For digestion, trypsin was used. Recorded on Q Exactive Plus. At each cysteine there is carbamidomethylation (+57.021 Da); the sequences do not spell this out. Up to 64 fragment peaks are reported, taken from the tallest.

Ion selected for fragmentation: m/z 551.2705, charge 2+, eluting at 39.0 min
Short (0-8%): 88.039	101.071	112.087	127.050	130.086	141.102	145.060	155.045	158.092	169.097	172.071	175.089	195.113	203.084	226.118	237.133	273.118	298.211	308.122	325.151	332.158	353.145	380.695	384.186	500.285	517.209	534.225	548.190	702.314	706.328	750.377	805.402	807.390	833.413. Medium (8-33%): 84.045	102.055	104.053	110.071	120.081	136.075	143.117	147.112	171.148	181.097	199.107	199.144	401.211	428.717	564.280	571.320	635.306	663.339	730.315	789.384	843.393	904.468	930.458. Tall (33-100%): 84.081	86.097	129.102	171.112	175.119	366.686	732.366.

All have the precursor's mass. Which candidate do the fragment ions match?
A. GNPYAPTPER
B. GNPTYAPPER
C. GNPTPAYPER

GNPTPAYPER, listed as C. Series b and y, matched ions: 5 for A, 7 for B and 9 for C.

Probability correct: 99%
Explained peaks: {"y6": 732.366, "y1": 175.119, "y6++": 366.686, "y5": 635.306, "imm. E": 102.055, "imm. Y": 136.075, "imm. E-H2O": 84.045, "y3": 401.211, "y8": 930.458, "y4": 564.280, "b4-NH3": 353.145, "y1-NH3": 158.092, "b2-NH3": 155.045, "imm. R-NH3": 112.087, "b2": 172.071, "y7": 833.413, "y3-NH3": 384.186, "int(PAY)": 332.158}